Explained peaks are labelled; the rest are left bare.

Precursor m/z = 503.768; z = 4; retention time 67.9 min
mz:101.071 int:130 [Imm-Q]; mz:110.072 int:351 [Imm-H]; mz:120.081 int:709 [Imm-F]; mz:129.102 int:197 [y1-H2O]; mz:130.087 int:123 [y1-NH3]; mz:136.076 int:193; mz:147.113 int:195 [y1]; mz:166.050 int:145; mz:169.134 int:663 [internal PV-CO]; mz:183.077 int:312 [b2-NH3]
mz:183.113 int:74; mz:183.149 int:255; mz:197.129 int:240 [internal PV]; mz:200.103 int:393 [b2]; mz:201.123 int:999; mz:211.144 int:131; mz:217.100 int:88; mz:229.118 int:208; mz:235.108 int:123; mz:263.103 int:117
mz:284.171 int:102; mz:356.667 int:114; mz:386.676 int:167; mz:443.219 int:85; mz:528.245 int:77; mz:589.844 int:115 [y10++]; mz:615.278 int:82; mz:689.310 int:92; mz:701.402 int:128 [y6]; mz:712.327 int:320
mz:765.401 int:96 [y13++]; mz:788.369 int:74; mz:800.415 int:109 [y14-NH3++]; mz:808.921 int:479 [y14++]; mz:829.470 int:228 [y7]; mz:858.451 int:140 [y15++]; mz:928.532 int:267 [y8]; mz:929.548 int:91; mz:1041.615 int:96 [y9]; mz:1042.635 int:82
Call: AQPVSCFTHLVQANVRNK
Confidence in the match: very high, 99%
PTMs: none | Formula: C87H142N28O25S | Cleavages seen: 10 of 17 | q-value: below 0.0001 | Observed mass: 2011.043 Da

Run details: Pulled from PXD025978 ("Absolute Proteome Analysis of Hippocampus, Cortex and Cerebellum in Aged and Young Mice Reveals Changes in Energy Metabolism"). The specimen is from Mus musculus. Sample conditions: strain: C57BL/10J; extract: SDS lysate, MED FASP LysC and trypsin digest. The digest was prepared with trypsin. Mass spectrometer: Q Exactive HF. Fragmentation method: HCD.